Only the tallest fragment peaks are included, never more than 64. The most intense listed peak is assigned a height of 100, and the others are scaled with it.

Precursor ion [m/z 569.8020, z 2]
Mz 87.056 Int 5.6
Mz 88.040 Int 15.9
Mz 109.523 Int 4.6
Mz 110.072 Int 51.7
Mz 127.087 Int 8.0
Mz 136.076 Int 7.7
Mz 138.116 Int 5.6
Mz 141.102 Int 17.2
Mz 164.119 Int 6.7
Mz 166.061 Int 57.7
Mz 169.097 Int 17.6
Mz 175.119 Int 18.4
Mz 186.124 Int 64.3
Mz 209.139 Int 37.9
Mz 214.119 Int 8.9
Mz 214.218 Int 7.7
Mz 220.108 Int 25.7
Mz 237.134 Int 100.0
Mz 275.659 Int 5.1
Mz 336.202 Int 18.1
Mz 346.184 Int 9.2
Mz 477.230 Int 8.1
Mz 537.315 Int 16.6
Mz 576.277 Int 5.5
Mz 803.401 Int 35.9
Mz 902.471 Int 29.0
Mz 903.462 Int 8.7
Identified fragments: 87.056 (immonium N); 110.072 (immonium H); 175.119 (y1); 186.124 (int. VN-CO); 209.139 (a2); 214.119 (int. VN); 237.134 (b2); 336.202 (b3); 346.184 (y3); 576.277 (y5); 803.401 (y7); 902.471 (y8)
Assignment: VHVNITEGNR 0.99
Mods: none
Elemental formula: C47H79N17O16
Monoisotopic mass: 1137.5891 Da
Precursor mass error: +0.3 ppm
Share of listed intensity explained: 64%
Bond coverage: 5 of 9
Order not fixed by the main ion series: V1-H2, N4-I5, T6-E7, G8-N9

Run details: The specimen is from Microbacterium sp. LEw-1055. enzyme=trypsin. Data acquired on Q Exactive HF.